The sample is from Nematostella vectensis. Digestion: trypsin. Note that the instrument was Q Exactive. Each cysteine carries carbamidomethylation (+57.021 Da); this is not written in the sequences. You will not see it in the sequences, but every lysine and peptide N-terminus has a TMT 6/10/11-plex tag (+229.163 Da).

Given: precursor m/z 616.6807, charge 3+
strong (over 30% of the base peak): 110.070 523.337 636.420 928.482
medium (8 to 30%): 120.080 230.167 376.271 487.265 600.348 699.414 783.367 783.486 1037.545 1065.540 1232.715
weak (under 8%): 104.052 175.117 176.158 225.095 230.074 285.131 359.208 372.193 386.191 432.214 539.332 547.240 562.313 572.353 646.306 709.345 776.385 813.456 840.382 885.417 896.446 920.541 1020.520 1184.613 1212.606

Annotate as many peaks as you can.
110.070 → imm(H)
120.080 → imm(F)
230.074 → internal ND
230.167 → whole tag
285.131 → internal HF
359.208 → b1
376.271 → y1
487.265 → b2
523.337 → y2
572.353 → a3
600.348 → b3
636.420 → y3
699.414 → b4
783.486 → y4
813.456 → b5
920.541 → y5
928.482 → b6
1037.545 → a7
1065.540 → b7
1184.613 → a8
1212.606 → b8

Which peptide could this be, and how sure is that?
EQLVNDHFLFK
Confidence: 99%

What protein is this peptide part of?
Two-domain arginine kinase (I0FXI7), residues 183 to 193; number of other genes with the same peptide: 1.

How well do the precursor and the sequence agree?
Theory gives m/z 616.6855; the error is then -7.8 ppm.